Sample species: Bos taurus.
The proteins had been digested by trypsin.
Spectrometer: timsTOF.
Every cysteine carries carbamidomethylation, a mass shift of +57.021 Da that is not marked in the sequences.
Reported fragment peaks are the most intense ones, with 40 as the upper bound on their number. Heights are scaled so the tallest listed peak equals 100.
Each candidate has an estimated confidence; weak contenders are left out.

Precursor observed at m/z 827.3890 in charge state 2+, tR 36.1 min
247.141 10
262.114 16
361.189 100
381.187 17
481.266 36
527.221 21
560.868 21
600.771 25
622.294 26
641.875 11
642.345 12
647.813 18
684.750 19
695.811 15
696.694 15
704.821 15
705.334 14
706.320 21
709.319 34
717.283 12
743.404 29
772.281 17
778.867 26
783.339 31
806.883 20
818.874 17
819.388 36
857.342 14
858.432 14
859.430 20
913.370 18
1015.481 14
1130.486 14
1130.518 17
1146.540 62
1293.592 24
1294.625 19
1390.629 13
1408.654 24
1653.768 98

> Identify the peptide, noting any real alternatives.
VFNFNSSDTSHSALK
Assignment confidence: 99%
Alternative assignments: none found

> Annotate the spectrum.
  361.189 b3
  1653.768 precursor
  1146.540 y11
  709.319 b6
  743.404 y7
  622.294 b5
  1293.592 y12
  818.874 precursor-NH3²⁺
  695.811 y13-NH3²⁺
  858.432 y8
  1015.481 y10-NH3
  1390.629 y13-NH3
  642.345 y6
  247.141 b2

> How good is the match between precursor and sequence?
The mass error is -9.7 ppm, as the calculated m/z is 827.3970.

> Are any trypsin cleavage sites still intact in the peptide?
No missed cleavages.

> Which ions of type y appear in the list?
y6, y7, y8, y11 and y12.